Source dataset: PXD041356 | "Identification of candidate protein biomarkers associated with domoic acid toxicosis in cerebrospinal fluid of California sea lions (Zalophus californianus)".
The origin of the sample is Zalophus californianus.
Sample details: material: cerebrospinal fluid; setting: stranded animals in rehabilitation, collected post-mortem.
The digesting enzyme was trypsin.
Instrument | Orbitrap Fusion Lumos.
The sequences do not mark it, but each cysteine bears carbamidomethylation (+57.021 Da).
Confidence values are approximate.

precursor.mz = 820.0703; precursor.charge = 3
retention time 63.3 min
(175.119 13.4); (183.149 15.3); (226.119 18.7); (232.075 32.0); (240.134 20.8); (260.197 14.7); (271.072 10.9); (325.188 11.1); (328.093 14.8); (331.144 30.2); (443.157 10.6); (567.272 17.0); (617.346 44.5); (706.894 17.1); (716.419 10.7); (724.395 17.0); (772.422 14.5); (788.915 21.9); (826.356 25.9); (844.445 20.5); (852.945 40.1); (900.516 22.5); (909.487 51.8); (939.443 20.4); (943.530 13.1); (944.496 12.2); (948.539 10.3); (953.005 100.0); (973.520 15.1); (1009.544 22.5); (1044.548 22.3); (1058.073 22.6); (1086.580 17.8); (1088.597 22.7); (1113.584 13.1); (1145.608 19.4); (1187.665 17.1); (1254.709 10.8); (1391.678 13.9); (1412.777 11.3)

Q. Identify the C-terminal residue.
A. Lysine, i.e. K.

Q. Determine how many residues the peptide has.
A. Residues: 22.

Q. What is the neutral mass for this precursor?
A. 2457.189 Da = 3 × (m/z − 1.00728).

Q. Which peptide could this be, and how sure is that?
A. ACVVHGSDLKDMTAEQLDDILK
Confidence in the match: 0.99

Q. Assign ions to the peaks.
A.
b2+ 232.08
y2+ 260.20
b3+ 331.14
b5+ 567.27
y6+ 716.42
b8+ 826.36
b9+ 939.44
y8+ 973.52
y10+ 1145.61
y12+ 1391.68